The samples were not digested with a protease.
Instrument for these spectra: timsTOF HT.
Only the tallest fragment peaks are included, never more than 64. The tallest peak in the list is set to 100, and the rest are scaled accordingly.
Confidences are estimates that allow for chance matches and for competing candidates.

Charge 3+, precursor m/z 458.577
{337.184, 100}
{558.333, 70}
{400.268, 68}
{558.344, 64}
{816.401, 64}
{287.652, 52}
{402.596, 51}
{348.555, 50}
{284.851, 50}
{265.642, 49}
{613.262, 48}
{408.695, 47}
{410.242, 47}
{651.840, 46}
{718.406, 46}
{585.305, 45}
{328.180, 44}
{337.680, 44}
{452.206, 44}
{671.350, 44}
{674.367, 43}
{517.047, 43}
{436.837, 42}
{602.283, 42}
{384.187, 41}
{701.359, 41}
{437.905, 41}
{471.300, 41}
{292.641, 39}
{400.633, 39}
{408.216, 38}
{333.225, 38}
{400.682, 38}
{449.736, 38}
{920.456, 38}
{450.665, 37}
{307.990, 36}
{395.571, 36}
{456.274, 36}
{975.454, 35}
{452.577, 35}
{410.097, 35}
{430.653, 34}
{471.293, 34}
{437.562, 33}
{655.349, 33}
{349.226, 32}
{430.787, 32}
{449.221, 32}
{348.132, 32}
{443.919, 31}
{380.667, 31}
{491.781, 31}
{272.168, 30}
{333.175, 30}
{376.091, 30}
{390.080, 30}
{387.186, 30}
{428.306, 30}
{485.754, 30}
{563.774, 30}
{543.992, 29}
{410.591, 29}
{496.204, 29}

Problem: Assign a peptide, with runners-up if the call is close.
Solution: AGTRESVDSAKPR
Assignment confidence: high, 99%

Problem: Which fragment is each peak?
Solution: y2+ = 272.168, y3+ = 400.268, y4+ = 471.300, y5+ = 558.333, y6++ = 337.184, y12++ = 651.840, b6+ = 602.283, b7+ = 701.359, b8+ = 816.401, b8++ = 408.695, b9++ = 452.206, y6-H2O+ = 655.349, y6-H2O++ = 328.180, y9-H2O++ = 485.754, b6-H2O++ = 292.641, precursor-H2O+++ = 452.577

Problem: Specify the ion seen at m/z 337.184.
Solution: m/z 337.184 is y6++: the last 6 residues (DSAKPR), charge 2+.

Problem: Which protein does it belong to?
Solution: Vasopressin-neurophysin 2-copeptin (Avp, P35455), residues 154 to 166.

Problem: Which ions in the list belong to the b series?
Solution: b6, b7, b8 and b9.